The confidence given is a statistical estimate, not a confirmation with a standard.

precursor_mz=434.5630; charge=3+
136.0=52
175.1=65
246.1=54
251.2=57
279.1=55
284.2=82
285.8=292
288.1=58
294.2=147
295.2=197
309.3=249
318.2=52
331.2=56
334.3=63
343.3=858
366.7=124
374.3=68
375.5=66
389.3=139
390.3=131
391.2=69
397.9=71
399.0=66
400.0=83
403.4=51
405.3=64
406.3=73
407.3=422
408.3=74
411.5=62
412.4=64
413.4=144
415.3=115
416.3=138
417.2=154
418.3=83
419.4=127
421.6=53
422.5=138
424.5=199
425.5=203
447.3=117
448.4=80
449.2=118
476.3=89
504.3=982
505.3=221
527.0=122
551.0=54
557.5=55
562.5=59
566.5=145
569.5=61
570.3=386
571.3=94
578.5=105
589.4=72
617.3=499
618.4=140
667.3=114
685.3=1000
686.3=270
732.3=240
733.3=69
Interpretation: VALYGIDYLM(ox)K
Confidence in the match: almost certain
Mods: oxidation on M10 | Chemical formula: C61H96N12O17S | Monoisotopic mass: 1300.6737 Da | Bond coverage: 9 of 10 | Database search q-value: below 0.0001 | Precursor neutral mass: 1300.667 Da
Matched peaks:
136.0: immonium Y
284.2: b3
285.8: y4^2+
294.2: y2
309.3: b6^2+
343.3: y5^2+
366.7: b7^2+
389.3: y3-H2O
400.0: y6^2+
407.3: y3
408.3: y3 isotope
447.3: b4
504.3: b5
505.3: b5 isotope
566.5: y9^2+
570.3: y4
571.3: y4 isotope
578.5: b10^2+
617.3: b6
618.4: b6 isotope
667.3: y5-H2O
685.3: y5
686.3: y5 isotope
732.3: b7
733.3: b7 isotope

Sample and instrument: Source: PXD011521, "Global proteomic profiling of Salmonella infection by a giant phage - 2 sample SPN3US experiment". Digest: trypsin. Source instrument: LTQ Orbitrap Velos. The fragment scans are low resolution (about ±0.5 m/z).